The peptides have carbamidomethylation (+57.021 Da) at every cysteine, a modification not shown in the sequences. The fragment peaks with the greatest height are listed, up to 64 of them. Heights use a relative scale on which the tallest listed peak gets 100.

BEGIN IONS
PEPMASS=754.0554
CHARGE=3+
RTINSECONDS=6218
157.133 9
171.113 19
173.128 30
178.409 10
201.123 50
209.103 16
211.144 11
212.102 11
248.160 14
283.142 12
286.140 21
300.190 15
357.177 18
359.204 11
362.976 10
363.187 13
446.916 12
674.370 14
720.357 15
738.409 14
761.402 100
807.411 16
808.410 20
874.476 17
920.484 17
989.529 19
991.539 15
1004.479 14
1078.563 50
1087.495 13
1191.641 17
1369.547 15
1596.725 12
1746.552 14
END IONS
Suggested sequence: SLVLENVTDTAQDIPTTVDTK
Conf.: fairly high, 90%
Mods: none | Calculated monoisotopic mass: 2259.1482 Da | Error: -1.7 ppm | Bonds covered: 5 of 20 | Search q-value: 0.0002 | From protein: Beta/gamma crystallin domain-containing protein 1 (CRYBG1, Q9Y4K1) | Species: Homo sapiens | Neutral mass: 2259.144 Da
Fragment ions: 173.128 = a2, 201.123 = b2, 211.144 = int IP, 248.160 = y2, 300.190 = b3, 357.177 = int LEN, 363.187 = y3, 738.409 = b7-NH3, 761.402 = y7

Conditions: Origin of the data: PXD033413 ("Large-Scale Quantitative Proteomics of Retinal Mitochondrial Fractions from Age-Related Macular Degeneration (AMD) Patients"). The sample analysed here came from Homo sapiens. Digestion of the proteins employed trypsin. Mass spectrometer: Orbitrap Fusion Lumos.